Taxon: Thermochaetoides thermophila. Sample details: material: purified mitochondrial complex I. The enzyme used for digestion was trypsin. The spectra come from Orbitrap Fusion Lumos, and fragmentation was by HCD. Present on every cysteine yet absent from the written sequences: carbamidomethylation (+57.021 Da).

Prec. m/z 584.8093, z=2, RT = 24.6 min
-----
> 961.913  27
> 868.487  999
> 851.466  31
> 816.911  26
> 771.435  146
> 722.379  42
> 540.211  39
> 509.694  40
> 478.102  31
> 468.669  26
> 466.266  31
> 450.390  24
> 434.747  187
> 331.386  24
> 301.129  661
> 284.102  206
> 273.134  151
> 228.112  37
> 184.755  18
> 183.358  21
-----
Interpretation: YHPPTGINAAK
Reliability: uncertain, 60%
Not ruled out: none
Neutral mass: 1167.604 Da
Assignments: 771.44 y8; 868.49 y9; 434.75 y9 2+; 301.13 b2; 851.47 y9-NH3; 273.13 a2; 466.27 int(PPTGI)